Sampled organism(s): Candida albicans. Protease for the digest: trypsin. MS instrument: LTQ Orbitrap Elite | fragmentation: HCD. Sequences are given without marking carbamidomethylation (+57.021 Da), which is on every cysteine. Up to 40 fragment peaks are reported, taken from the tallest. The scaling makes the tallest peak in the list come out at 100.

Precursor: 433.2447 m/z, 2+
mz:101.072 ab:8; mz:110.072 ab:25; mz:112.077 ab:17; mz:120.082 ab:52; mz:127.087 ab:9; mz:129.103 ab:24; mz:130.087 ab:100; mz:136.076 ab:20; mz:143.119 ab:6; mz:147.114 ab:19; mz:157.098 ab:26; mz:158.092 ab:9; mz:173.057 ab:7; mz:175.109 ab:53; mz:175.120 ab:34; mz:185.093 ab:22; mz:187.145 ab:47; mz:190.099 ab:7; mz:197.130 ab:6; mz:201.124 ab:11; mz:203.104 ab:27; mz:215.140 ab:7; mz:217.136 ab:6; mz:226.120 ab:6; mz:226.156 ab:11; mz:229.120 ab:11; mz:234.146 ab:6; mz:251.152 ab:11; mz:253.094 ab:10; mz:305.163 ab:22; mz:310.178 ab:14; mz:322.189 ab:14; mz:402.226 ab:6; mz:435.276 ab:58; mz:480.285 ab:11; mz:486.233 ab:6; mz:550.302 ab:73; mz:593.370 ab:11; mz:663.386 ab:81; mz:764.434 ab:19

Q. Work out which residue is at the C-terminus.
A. R (arginine).

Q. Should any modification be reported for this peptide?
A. No.

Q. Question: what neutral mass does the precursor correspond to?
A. 864.475 Da, calculated as (m/z − 1.00728) × 2.

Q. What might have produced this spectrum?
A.
1. TTLDIFR	near certain

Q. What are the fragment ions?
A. y5 at 663.39, y4 at 550.30, y3 at 435.28, a2 at 175.11, imm. F at 120.08, internal TL-CO at 187.15, y1 at 175.12, b2 at 203.10, y2-NH3 at 305.16, b2-H2O at 185.09, y6 at 764.43, y2 at 322.19, internal LD-CO at 201.12, internal LD at 229.12, y1-NH3 at 158.09, internal TL at 215.14, internal TL-H2O at 197.13

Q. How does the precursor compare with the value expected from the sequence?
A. The calculated value is m/z 433.2425, and the resulting error is +5.0 ppm.

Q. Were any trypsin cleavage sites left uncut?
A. None were missed.

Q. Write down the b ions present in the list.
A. b2.